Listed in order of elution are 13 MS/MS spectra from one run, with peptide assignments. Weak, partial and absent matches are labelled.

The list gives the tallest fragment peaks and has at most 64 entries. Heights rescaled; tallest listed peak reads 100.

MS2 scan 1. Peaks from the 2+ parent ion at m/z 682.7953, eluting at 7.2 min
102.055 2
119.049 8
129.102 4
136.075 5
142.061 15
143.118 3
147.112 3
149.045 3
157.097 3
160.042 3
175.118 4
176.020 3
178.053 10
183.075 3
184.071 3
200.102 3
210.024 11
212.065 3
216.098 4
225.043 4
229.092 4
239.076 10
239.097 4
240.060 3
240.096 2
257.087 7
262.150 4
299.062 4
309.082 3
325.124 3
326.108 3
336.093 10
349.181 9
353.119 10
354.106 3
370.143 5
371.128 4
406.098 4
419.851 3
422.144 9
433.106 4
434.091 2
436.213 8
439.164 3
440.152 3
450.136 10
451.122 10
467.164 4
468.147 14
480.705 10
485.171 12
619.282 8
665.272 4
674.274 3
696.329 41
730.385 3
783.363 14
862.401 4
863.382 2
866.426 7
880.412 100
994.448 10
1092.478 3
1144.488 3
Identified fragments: Y immonium at 136.075, y1 at 175.118, a2 at 229.092, b2-18 at 239.076, b2-17 at 240.060, b2 at 257.087, y2 at 262.150, y3 at 349.181, b3-18 at 353.119, b3-17 at 354.106, b3 at 371.128, y4 at 436.213, b4-18 at 467.164, b4-17 at 468.147, b4 at 485.171, precursor-17(2+) at 674.274, y6 at 696.329, y7 at 783.363, y8-18 at 862.401, y8-17 at 863.382, y8 at 880.412, y9 at 994.448
Call: (fo)-NNNNPSPYSSSR (favoured)

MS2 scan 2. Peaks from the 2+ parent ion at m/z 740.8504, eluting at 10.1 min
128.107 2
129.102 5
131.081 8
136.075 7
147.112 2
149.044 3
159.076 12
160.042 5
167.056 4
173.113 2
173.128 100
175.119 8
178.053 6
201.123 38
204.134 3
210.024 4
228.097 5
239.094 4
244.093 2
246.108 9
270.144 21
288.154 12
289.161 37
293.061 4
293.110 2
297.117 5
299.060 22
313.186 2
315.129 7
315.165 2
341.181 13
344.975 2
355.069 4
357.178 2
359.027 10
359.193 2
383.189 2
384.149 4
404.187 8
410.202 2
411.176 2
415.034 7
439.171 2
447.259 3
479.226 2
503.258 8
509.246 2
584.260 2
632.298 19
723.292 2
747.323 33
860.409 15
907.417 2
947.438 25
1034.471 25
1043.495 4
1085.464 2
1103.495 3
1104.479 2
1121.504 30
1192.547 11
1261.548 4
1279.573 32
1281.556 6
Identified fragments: SA-28 internal at 131.081, SA internal at 159.076, a2 at 173.128, y1 at 175.119, b2 at 201.123, SAS-18 internal at 228.097, SAS internal at 246.108, b3-18 at 270.144, b3 at 288.154, y2 at 289.161, b4-18 at 341.181, b4 at 359.193, y3 at 404.187, y4 at 503.258, y5 at 632.298, y6 at 747.323, y7 at 860.409, y8 at 947.438, y9 at 1034.471, y10-18 at 1103.495, y10-17 at 1104.479, y10 at 1121.504, y11 at 1192.547, y12 at 1279.573
Call: SISASSSIDEVDNR isolated at M+1 (secure)

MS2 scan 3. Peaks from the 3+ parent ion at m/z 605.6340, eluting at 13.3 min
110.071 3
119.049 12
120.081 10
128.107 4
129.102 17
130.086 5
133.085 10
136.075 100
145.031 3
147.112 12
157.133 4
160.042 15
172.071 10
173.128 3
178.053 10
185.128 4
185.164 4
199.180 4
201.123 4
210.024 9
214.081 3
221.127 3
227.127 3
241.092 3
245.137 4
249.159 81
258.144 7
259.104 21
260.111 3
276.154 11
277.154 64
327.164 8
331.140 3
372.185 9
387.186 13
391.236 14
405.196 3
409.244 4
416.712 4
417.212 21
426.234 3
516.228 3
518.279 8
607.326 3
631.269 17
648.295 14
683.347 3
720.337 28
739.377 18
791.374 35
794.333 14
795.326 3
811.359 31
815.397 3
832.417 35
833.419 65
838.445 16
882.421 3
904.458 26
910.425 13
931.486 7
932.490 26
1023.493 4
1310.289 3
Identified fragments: F immonium at 120.081, y1-18 at 129.102, y1-17 at 130.086, Y immonium at 136.075, y1 at 147.112, y2-18 at 258.144, y2 at 276.154, y3-18 at 387.186, y3 at 405.196, y4 at 518.279, b5-17 at 631.269, b5 at 648.295, y6 at 720.337, y7 at 791.374, b6-17 at 794.333, b6 at 811.359, y8 at 904.458, b7 at 910.425
Call: KFEENYVLASDIEEK isolated at M+1 (secure)

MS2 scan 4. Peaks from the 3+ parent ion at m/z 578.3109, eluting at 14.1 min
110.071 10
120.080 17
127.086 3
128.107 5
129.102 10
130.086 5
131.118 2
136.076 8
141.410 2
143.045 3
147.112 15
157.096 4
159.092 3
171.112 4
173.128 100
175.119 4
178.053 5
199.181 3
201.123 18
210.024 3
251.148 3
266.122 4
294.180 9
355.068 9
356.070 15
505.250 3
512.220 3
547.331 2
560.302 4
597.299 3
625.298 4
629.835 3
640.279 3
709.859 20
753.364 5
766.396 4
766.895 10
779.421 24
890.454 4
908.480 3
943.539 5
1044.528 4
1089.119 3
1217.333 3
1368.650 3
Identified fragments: H immonium at 110.071, F immonium at 120.080, y1-18 at 129.102, y1-17 at 130.086, y1 at 147.112, a2 at 173.128, b2 at 201.123, IH internal at 251.148, HQ internal at 266.122, y2 at 294.180, y11(2+) at 629.835, y12(2+) at 709.859, y13(2+) at 766.396, y13(2+)+i at 766.895, y7 at 779.421, y8-17 at 890.454, y9 at 1044.528
Call: SIIC(cam)TIHQPSTSIFK isolated at M+1 (secure)

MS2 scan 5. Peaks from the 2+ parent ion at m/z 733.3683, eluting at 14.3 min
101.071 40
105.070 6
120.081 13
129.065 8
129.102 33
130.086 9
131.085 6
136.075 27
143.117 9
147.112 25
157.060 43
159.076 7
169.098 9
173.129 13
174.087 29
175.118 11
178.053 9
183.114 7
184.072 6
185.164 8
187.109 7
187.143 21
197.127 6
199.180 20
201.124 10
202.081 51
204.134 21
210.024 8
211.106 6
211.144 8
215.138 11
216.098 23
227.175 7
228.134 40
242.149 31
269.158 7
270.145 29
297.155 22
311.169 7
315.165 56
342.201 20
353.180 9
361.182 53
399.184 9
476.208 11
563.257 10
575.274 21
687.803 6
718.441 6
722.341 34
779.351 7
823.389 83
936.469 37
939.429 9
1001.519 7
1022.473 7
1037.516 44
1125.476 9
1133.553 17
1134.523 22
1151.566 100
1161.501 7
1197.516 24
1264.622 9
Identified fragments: F immonium at 120.081, SI-28 internal at 173.129, a2 at 174.087, y1 at 175.118, SI-18 internal at 183.114, b2-18 at 184.072, TL-28 internal at 187.143, TL-18 internal at 197.127, SI internal at 201.124, b2 at 202.081, TL internal at 215.138, NT internal at 216.098, IN internal at 228.134, b3-18 at 297.155, b3 at 315.165, y2 at 361.182, y3 at 476.208, y4 at 575.274, y5 at 722.341, y6 at 823.389, y7 at 936.469, y8 at 1037.516, y9-18 at 1133.553, y9-17 at 1134.523, y9 at 1151.566
Call: NSINTLTFVDE(cam)R (favoured)

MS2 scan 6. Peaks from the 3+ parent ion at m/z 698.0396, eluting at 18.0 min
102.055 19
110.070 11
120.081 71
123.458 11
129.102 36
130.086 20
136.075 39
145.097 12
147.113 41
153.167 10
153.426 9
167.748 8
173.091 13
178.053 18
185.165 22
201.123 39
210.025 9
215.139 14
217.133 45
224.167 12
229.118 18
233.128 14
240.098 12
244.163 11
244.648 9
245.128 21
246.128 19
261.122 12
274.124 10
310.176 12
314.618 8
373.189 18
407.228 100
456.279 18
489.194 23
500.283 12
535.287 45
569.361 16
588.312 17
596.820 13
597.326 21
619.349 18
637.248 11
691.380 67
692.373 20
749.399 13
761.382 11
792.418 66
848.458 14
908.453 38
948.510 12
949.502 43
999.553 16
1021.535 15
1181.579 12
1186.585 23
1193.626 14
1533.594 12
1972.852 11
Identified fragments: E immonium at 102.055, F immonium at 120.081, y1-18 at 129.102, y1-17 at 130.086, Y immonium at 136.075, y1 at 147.113, y2 at 310.176, y3 at 407.228, b4 at 456.279, PFED internal at 489.194, y5 at 535.287, b5 at 569.361, y7 at 691.380, y8 at 792.418, b10 at 1186.585
Call: KVEVIEPFEDLTGVGAPYK isolated at M+1 (secure)

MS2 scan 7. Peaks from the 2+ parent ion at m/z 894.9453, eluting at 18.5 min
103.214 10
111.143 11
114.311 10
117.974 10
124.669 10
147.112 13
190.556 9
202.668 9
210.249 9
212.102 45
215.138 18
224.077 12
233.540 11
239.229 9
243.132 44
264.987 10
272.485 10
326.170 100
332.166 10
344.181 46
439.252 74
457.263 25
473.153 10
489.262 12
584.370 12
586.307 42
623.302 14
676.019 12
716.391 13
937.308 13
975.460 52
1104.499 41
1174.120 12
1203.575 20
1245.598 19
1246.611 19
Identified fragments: y1 at 147.112, a2 at 215.138, b2 at 243.132, b3-18 at 326.170, b3 at 344.181, b4-18 at 439.252, b4 at 457.263, y4 at 489.262, b5 at 586.307, y6 at 716.391, y9 at 975.460, y10 at 1104.499, y11 at 1203.575
Call: (fo)-TITLEVEGSDNIENVK (probable)

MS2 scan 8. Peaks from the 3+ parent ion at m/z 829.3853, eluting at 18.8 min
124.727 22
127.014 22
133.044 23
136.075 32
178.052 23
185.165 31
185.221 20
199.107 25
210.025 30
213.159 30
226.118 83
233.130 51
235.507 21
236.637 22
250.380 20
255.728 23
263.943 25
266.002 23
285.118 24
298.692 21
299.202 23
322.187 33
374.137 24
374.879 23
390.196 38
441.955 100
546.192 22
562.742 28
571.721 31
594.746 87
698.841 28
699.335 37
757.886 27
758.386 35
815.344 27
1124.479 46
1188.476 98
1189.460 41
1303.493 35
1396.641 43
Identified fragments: Y immonium at 136.075, a2 at 185.165, b2 at 213.159, a3 at 299.202, PEM(ox) internal at 374.137, y4 at 390.196, y10-64(2+) at 562.742, y10(2+) at 594.746, y7 at 815.344, y10-64 at 1124.479, y10 at 1188.476, y11 at 1303.493
Call: VLNSTTPQIEVDPEM(ox)YFDGGEK isolated at M+1 (uncertain)

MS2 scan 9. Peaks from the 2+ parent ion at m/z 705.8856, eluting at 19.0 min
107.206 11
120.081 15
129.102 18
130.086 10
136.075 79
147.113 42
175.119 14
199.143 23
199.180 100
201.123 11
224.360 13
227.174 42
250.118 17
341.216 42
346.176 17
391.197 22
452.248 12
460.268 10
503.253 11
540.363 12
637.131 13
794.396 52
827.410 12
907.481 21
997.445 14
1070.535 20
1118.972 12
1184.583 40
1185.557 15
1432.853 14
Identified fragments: F immonium at 120.081, y1-18 at 129.102, y1-17 at 130.086, Y immonium at 136.075, y1 at 147.113, a2 at 199.180, b2 at 227.174, b3 at 341.216, LNY internal at 391.197, y4 at 452.248, y7 at 794.396, y8 at 907.481, y9 at 1070.535, y10 at 1184.583
Call: LLNYINS(fo)IASFK (favoured); LLNYINSIAS(fo)FK (outside chance)
These differ only in where the modification sits.

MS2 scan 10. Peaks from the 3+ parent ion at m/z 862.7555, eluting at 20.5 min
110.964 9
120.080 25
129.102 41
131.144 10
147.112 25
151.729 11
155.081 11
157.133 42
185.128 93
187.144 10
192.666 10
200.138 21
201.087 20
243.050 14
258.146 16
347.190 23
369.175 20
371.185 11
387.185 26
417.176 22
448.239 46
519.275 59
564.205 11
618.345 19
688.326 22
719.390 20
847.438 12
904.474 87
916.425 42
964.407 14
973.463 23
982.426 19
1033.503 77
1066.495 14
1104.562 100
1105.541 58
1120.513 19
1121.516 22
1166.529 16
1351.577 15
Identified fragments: F immonium at 120.080, y1-18 at 129.102, y1 at 147.112, PG internal at 155.081, a2 at 157.133, b2 at 185.128, AE internal at 201.087, y2-18 at 258.146, y3 at 347.190, b4-18 at 369.175, b4 at 387.185, DPGF internal at 417.176, y4 at 448.239, y5 at 519.275, y6 at 618.345, b7 at 688.326, y7 at 719.390, y8 at 847.438, y9 at 904.474, b9 at 916.425, b10 at 973.463, y10 at 1033.503, y11 at 1104.562, b11 at 1120.513, b11+i at 1121.516
Call: LASDPGFDLGFM(ox)TLAEGQTVATAEK isolated at M+1 (secure)

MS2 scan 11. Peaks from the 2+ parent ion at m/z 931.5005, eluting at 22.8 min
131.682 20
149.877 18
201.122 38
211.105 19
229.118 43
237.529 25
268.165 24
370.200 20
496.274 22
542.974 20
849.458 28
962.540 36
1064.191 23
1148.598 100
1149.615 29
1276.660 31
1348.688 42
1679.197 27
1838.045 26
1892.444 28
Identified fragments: a2 at 201.122, b2-18 at 211.105, b2 at 229.118, b5-18 at 496.274, y7 at 849.458, y8 at 962.540, y10 at 1148.598, y11 at 1276.660
Call: EVITAAQGEIALEEFLK isolated at M+1 (probable)

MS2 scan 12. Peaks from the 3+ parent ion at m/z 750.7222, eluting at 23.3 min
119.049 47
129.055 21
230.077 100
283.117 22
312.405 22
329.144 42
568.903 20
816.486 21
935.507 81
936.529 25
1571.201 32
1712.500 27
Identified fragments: b2 at 230.077, b3 at 329.144, y8 at 935.507
Call: DNVLTQDQANTIFTLENALK isolated at M+2 (uncertain)

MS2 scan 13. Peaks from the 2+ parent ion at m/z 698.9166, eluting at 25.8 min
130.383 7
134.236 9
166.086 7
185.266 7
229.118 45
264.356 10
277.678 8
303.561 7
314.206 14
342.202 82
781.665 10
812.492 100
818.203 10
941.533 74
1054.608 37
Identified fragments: ID internal at 229.118, a3 at 314.206, b3 at 342.202, y8 at 941.533, y9 at 1054.608
Call: LIDLPVDVVERK isolated at M+1 (uncertain)

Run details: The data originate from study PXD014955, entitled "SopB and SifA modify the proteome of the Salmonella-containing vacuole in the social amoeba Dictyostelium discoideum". Species listed for the study: Dictyostelium discoideum and Salmonella enterica subsp. enterica serovar Typhimurium str. 14028S. Sample details: fraction: gel slice 1. The protein sample was treated with trypsin for digestion. Setup: Q Exactive, HCD.